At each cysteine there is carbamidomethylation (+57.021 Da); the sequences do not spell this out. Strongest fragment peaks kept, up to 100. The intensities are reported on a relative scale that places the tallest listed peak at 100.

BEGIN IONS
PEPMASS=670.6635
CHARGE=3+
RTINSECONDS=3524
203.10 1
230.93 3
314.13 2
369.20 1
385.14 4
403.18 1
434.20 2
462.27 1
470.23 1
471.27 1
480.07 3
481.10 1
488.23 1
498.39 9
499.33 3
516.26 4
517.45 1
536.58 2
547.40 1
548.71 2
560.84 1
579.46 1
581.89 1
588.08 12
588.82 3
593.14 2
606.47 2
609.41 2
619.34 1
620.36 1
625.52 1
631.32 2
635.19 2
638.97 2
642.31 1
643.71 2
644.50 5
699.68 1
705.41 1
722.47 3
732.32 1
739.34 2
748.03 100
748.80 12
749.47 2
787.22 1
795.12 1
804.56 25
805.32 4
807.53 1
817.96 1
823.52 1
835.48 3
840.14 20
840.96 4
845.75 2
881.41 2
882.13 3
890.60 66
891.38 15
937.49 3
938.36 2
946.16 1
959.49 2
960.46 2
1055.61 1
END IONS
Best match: TETALPWDHPDSLIGMAR (0.99)
Modified residues: none
Monoisotopic mass: 2008.9677 Da
Bond coverage: 6 of 17
Precursor neutral mass: 2008.969 Da
Peak identities: 230.93 = b2, 314.13 = b3-H2O, 385.14 = b4-H2O, 434.20 = y4, 498.39 = b5-H2O, 499.33 = b5-H2O iso1, 516.26 = b5, 517.45 = b5 iso1, 588.08 = y16-H2O^3, 748.03 = y13^2, 804.56 = y14^2, 840.14 = y15^2, 890.60 = y16^2, 959.49 = y9, 960.46 = y9 iso1

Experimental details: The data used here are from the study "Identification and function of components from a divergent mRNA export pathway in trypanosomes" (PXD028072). The sample was prepared from Trypanosoma cruzi Dm28c. Conditions of this sample: strain: Dm28c; genotype: wild type. Enzymatic digestion was performed using trypsin. Analysis was carried out on LTQ Orbitrap XL ETD. Low-resolution MS/MS; allow 0.5 m/z on fragment masses.